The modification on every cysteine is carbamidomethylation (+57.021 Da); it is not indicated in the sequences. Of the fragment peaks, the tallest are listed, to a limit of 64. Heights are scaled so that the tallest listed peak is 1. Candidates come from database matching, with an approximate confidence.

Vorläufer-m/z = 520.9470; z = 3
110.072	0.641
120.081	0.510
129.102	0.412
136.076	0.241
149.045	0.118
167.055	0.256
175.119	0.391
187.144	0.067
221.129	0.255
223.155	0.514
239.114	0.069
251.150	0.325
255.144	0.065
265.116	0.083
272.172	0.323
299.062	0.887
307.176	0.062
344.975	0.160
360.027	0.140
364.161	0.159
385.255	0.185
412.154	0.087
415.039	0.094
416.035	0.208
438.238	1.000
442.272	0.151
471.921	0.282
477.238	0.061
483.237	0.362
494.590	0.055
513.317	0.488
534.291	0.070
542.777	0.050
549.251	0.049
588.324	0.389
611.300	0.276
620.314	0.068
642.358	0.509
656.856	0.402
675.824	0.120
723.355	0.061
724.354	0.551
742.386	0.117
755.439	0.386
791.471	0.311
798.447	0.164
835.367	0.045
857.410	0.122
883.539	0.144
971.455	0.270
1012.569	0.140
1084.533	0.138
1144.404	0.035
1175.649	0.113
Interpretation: FTHYEKLEQLPR (99%)
Mods: none
Formula: C72H109N19O20
Theoretical neutral mass: 1559.8096 Da
Matched intensity: 52%
Backbone bonds with an ion: 11 of 11
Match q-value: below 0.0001
Source protein: C-type lectin domain-containing protein 87 (clec-87, Q9XVS3)
Residues: 150-161
Taxon: Caenorhabditis elegans
Precursor neutral mass: 1559.819 Da
Peaks accounted for: Imm-H (110.072), Imm-F (120.081), Imm-Y (136.076), y1 (175.119), a2 (221.129), TH internal (239.114), y2-NH3 (255.144), y2 (272.172), y3 (385.255), y10+++ (438.238), y7++ (442.272), y11+++ (471.921), y4 (513.317), YEKL internal (534.291), b4 (549.251), y9++ (588.324), y5 (642.358), y10++ (656.856), y6 (755.439), y7 (883.539), y8 (1012.569), y9 (1175.649)

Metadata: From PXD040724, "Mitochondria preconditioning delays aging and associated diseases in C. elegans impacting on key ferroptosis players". The sample derives from Caenorhabditis elegans. Conditions of this sample: material: whole worms; extract: tryptic digest of worm lysate. Digestion was done with trypsin. Run on Q Exactive.